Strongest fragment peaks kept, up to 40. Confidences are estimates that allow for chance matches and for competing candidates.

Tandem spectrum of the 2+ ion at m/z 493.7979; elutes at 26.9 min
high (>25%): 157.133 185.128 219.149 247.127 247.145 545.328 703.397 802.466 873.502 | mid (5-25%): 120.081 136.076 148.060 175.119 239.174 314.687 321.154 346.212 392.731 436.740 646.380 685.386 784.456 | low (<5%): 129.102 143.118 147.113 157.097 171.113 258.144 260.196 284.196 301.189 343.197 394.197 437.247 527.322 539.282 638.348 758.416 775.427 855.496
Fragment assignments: 147.11 y1 +K; 260.20 y2 +L; 545.33 y5 +PST; 646.38 y6 +T; 703.40 y7 +G; 802.47 y8 +V; 873.50 y9 +A; 185.13 b2 +IA; 284.20 b3 +V; 129.10 y1-H2O; 527.32 y5-H2O; 314.69 y6-H2O++; 685.39 y7-H2O; 343.20 y7-H2O++; 784.46 y8-H2O; 392.73 y8-H2O++; 855.50 y9-H2O; 157.13 a2; 143.12 internal AV-CO; 157.10 internal VG; 171.11 internal AV; 258.14 internal VGT
Peptide candidates:
- IAVGTPSTLK (confidence 99%)
Molecular formula: C44H79N11O14 | Calculated monoisotopic mass: 985.5808 Da | Error: +0.5 ppm | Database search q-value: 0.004 | Order not shown by the fragments: P6-T8

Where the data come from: Synthetic tryptic peptide pools, 1 h LC gradient, Orbitrap Fusion Lumos, DDA with HCD, ion trap CID, ETD fragmentation methods. Conditions of this sample: run type: standard; material: synthetic tryptic peptide pool. Note that fragmentation was by HCD. These are synthetic peptides, not a digest.